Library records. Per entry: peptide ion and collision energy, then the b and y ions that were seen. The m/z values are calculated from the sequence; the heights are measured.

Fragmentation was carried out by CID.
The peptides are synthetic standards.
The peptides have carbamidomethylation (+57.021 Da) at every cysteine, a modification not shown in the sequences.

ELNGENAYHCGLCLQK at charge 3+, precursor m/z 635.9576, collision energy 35
[243.134,3%] b2
[274.647,1%] y4++
[275.171,1%] y2
[331.189,1%] y5++
[357.177,1%] b3
[359.699,1%] y6++
[388.255,2%] y3
[414.198,1%] b4
[439.715,1%] y7++
[508.244,35%] y8++
[543.241,3%] b5
[548.286,5%] y4
[589.776,46%] y9++
[594.741,3%] b10++
[623.251,2%] b11++
[625.294,37%] y10++
[657.284,2%] b6
[661.370,1%] y5
[679.793,1%] b12++
[682.316,100%] y11++
[718.392,2%] y6
[728.321,1%] b7
[746.837,22%] y12++
[759.809,1%] b13++
[816.351,2%] b14++
[878.422,2%] y7
[880.380,2%] b15++
[888.911,1%] y15++
[891.384,1%] b8
[1015.481,1%] y8
[1028.443,1%] b9

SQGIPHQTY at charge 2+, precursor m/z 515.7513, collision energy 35
[182.081,4%] y1
[216.098,24%] b2
[273.119,16%] b3
[283.129,2%] y2
[323.153,1%] y5++
[374.690,1%] b7++
[386.203,36%] b4
[408.206,1%] y7++
[411.187,4%] y3
[425.214,12%] b8++
[472.235,2%] y8++
[483.256,2%] b5
[548.246,2%] y4
[620.315,2%] b6
[645.299,100%] y5
[748.374,3%] b7
[758.383,4%] y6
[815.405,51%] y7
[849.421,6%] b8

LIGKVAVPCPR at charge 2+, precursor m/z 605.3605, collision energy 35
[175.119,1%] y1
[227.175,3%] b2
[256.184,1%] b5++
[272.172,2%] y2
[284.197,3%] b3
[341.237,1%] b7++
[350.184,1%] y6++
[399.718,1%] y7++
[412.292,15%] b4
[432.202,2%] y3
[463.766,5%] y8++
[492.276,36%] y9++
[511.360,37%] b5
[518.305,2%] b10++
[529.255,77%] y4
[548.818,9%] y10++
[582.397,20%] b6
[628.324,28%] y5
[681.466,41%] b7
[699.361,100%] y6
[778.519,2%] b8
[798.429,80%] y7
[926.524,2%] y8
[938.549,2%] b9
[983.545,15%] y9
[1035.602,1%] b10
[1096.630,1%] y10

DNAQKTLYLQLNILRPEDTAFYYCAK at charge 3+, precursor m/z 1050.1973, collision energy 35
[301.114,1%] b3
[378.181,2%] y3
[386.203,1%] b7++
[426.191,1%] y6++
[429.173,4%] b4
[461.710,1%] y7++
[512.234,1%] y8++
[524.277,2%] b9++
[541.244,3%] y4
[557.268,1%] b5
[588.306,1%] b10++
[634.269,1%] y10++
[658.315,3%] b6
[682.795,1%] y11++
[704.307,4%] y5
[758.412,1%] b13++
[760.846,4%] y12++
[771.400,4%] b7
[814.954,2%] b14++
[817.388,4%] y13++
[851.376,3%] y6
[893.005,9%] b15++
[922.413,2%] y7
[930.951,6%] y15++
[934.463,3%] b8
[941.531,3%] b16++
[987.493,4%] y16++
[1006.052,6%] b17++
[1023.460,31%] y8
[1051.522,1%] y17++
[1063.566,4%] b18++
[1108.064,15%] y18++
[1138.487,3%] y9
[1149.608,4%] b20++
[1175.605,1%] b10
[1189.596,25%] y19++
[1223.142,4%] b21++
[1246.138,23%] y20++
[1267.530,100%] y10
[1288.690,5%] b11
[1296.662,58%] y21++
[1304.674,4%] b22++
[1360.709,21%] y22++
[1364.583,8%] y11
[1386.206,3%] b23++
[1402.733,1%] b12
[1424.739,4%] y23++
[1460.257,6%] y24++
[1466.221,1%] b24++
[1501.740,2%] b25++
[1515.817,1%] b13
[1520.684,1%] y12
[1628.901,1%] b14
[1633.768,1%] y13
[1746.852,1%] y14
[1785.002,1%] b15
[1860.895,1%] y15
[1882.055,1%] b16
[1973.979,1%] y16

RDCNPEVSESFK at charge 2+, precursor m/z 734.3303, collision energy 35
[272.135,19%] b2
[294.181,19%] y2
[381.213,40%] y3
[386.656,5%] b6++
[413.203,2%] y7++
[432.166,6%] b3
[436.190,5%] b7++
[479.706,8%] b8++
[510.256,8%] y4
[544.227,5%] b9++
[546.209,45%] b4
[587.743,7%] b10++
[597.288,62%] y5
[643.262,54%] b5
[656.280,4%] y11++
[661.278,9%] b11++
[696.356,39%] y6
[772.304,89%] b6
[825.399,4%] y7
[871.373,100%] b7
[922.452,32%] y8
[958.405,23%] b8
[1036.495,4%] y9
[1087.447,74%] b9
[1174.479,44%] b10
[1196.525,19%] y10
[1311.552,6%] y11
[1321.548,52%] b11

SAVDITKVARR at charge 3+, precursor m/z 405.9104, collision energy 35
[159.076,6%] b2
[166.114,1%] y2++
[175.119,1%] y1
[251.166,1%] y4++
[258.145,1%] b3
[315.214,1%] y5++
[331.220,1%] y2
[358.203,1%] b7++
[365.738,3%] y6++
[373.172,1%] b4
[407.737,1%] b8++
[422.280,11%] y7++
[443.256,1%] b9++
[479.793,45%] y8++
[486.256,1%] b5
[501.326,1%] y4
[521.306,1%] b10++
[529.327,100%] y9++
[564.846,5%] y10++
[587.304,1%] b6
[629.421,1%] y5
[715.398,1%] b7
[730.468,1%] y6
[814.467,1%] b8
[843.552,1%] y7
[885.504,1%] b9

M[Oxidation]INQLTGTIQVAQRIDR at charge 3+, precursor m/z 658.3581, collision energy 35
[261.127,4%] b2
[280.169,1%] y4++
[290.146,1%] y2
[344.198,1%] y5++
[375.170,2%] b3
[379.717,1%] y6++
[403.230,1%] y3
[429.251,1%] y7++
[493.281,1%] y8++
[503.228,3%] b4
[549.823,2%] y9++
[600.346,2%] y10++
[616.312,9%] b5
[628.857,17%] y11++
[679.381,41%] y12++
[687.390,1%] y5
[717.360,1%] b6
[735.923,22%] y13++
[758.427,1%] y6
[774.381,1%] b7
[785.922,1%] b14++
[799.952,20%] y14++
[842.464,1%] b15++
[856.974,100%] y15++
[857.495,100%] y7
[875.429,1%] b8
[899.978,1%] b16++
[913.516,5%] y16++
[985.554,1%] y8
[988.513,1%] b9
[1098.638,1%] y9
[1116.572,1%] b10
[1215.640,1%] b11
[1256.707,1%] y11
[1286.677,1%] b12
[1414.736,1%] b13

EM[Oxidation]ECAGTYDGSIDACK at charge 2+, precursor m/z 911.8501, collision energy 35
[277.085,2%] b2
[307.143,10%] y2
[378.181,14%] y3
[406.128,3%] b3
[493.208,37%] y4
[565.245,1%] y10++
[566.159,2%] b4
[593.756,1%] y11++
[606.292,20%] y5
[629.274,1%] y12++
[637.196,8%] b5
[693.324,11%] y6
[694.217,4%] b6
[709.290,9%] y13++
[750.345,49%] y7
[773.811,6%] y14++
[795.265,6%] b7
[847.329,9%] y15++
[865.372,72%] y8
[958.328,7%] b8
[1028.435,68%] y9
[1073.355,13%] b9
[1129.483,26%] y10
[1130.376,10%] b10
[1186.505,100%] y11
[1217.409,2%] b11
[1257.542,36%] y12
[1330.493,4%] b12
[1417.572,14%] y13
[1445.520,8%] b13
[1516.557,2%] b14
[1546.615,11%] y14
[1676.587,4%] b15

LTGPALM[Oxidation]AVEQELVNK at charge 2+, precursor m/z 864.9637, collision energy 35
[261.156,8%] y2
[272.160,1%] b3
[360.224,14%] y3
[369.213,1%] b4
[440.250,5%] b5
[473.308,13%] y4
[479.764,1%] y8++
[515.282,1%] y9++
[553.334,10%] b6
[588.800,1%] y10++
[602.351,10%] y5
[645.342,3%] y11++
[680.861,1%] y12++
[700.370,7%] b7
[729.387,44%] y13++
[730.409,23%] y6
[757.898,100%] y14++
[771.407,4%] b8
[808.422,12%] y15++
[859.452,4%] y7
[870.475,2%] b9
[958.520,17%] y8
[999.518,6%] b10
[1029.557,40%] y9
[1127.577,4%] b11
[1176.593,52%] y10
[1256.619,10%] b12
[1289.677,11%] y11
[1360.714,1%] y12
[1369.703,12%] b13
[1457.767,1%] y13
[1468.772,15%] b14
[1514.788,3%] y14
[1582.815,3%] b15
[1615.836,1%] y15

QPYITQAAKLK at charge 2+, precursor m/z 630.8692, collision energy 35
[226.119,14%] b2
[260.197,33%] y2
[380.240,8%] y7++
[388.292,37%] y3
[389.182,15%] b3
[436.782,14%] y8++
[459.329,14%] y4
[501.274,7%] b9++
[502.266,31%] b4
[518.313,75%] y9++
[530.366,50%] y5
[557.816,34%] b10++
[566.840,36%] y10++
[603.314,31%] b5
[658.425,33%] y6
[731.372,3%] b6
[759.472,100%] y7
[802.409,11%] b7
[872.556,19%] y8
[873.446,16%] b8
[1001.541,26%] b9
[1035.620,40%] y9
[1114.625,27%] b10
[1132.672,8%] y10

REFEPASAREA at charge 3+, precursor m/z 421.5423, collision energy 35
[217.113,1%] b3++
[267.138,6%] y5++
[281.635,4%] b4++
[286.151,1%] b2
[330.161,12%] b5++
[351.182,18%] y7++
[365.680,28%] b6++
[375.199,4%] y3
[409.196,25%] b7++
[415.704,100%] y8++
[433.219,3%] b3
[444.714,1%] b8++
[446.236,8%] y4
[489.238,1%] y9++
[522.765,1%] b9++
[533.268,28%] y5
[562.262,18%] b4
[587.286,4%] b10++
[604.305,2%] y6
[659.315,1%] b5
[701.358,2%] y7
[730.352,4%] b6

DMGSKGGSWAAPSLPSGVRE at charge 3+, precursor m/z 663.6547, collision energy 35
[202.119,1%] y3++
[247.075,1%] b2
[260.115,1%] b5++
[274.145,1%] y5++
[304.096,6%] b3
[304.162,6%] y2
[317.137,1%] b7++
[322.672,8%] y6++
[379.214,2%] y7++
[391.128,2%] b4
[403.230,1%] y3
[422.730,1%] y8++
[453.692,1%] b9++
[460.251,4%] y4
[471.256,100%] y9++
[489.211,21%] b10++
[506.775,14%] y10++
[519.223,5%] b5
[524.729,43%] b11++
[542.293,3%] y11++
[547.283,4%] y5
[573.256,8%] b12++
[576.245,3%] b6
[616.772,8%] b13++
[633.266,2%] b7
[635.333,7%] y12++
[644.336,97%] y6
[673.314,11%] b14++
[678.849,1%] y13++
[707.360,1%] y14++
[720.298,2%] b8
[721.840,2%] b15++
[735.870,2%] y15++
[757.420,7%] y7
[765.356,6%] b16++
[793.867,2%] b17++
[799.918,3%] y16++
[843.401,16%] b18++
[843.434,16%] y17++
[844.452,7%] y8
[871.945,9%] y18++
[906.377,1%] b9
[937.465,2%] y19++
[941.505,51%] y9
[977.415,10%] b10
[1012.542,4%] y10
[1048.452,46%] b11
[1083.579,1%] y11
[1145.504,1%] b12
[1232.536,1%] b13
[1269.659,1%] y12
[1345.620,3%] b14